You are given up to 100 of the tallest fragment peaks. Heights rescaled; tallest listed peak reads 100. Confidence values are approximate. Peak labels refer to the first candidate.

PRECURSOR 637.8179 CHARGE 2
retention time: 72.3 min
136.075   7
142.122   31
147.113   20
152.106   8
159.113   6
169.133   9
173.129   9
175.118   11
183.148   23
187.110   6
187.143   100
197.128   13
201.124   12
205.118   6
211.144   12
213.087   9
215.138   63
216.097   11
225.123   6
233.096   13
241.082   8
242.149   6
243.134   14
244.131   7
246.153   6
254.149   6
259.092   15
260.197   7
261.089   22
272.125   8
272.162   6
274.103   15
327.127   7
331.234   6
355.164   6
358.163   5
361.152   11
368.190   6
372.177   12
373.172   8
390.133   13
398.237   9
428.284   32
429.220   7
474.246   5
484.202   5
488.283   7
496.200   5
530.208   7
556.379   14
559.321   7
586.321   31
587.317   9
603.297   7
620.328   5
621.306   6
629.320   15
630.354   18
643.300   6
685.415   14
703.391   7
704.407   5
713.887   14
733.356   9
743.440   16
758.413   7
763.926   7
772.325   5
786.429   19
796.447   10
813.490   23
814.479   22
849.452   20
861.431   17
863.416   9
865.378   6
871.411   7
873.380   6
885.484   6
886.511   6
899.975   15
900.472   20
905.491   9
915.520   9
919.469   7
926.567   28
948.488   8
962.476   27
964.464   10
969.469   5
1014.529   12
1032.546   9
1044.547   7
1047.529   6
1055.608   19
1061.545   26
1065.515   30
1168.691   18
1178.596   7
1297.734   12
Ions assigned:
m/z 147.113: y1
m/z 260.197: y2
m/z 586.321: y5
m/z 786.429: y7
m/z 261.089: b2
m/z 390.133: b3
m/z 233.096: a2
Rank 1: MEEVSLPDNIK (probable)
Modifications: none
Precursor mass error: -0.9 ppm
Backbone bonds with an ion: 6 of 10
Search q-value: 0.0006
Protein match: Prostaglandin reductase 2 (Ptgr2, A0A9J7G261)
Position in protein: 58-68
Observed mass: 1273.621 Da
Further peaks fit a co-eluting peptide: LTGDVEELEIQEKPALK (3+, m/z 638.01): b2 215.138, b3 272.162, y3 331.234, y4 428.284, y5 556.379, y8 926.567, y9 1055.608, y10 1168.691, y11 1297.734

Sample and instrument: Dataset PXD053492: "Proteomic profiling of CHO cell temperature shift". Organism of origin: Cricetulus griseus. Sample conditions: strain: CHO-K1 (monoclonal antibody producing); material: cells; medium: SFM-II; treatment: temperature shift to 31 °C. Protein cleavage by trypsin. Spectra were recorded on Orbitrap Eclipse using HCD fragmentation.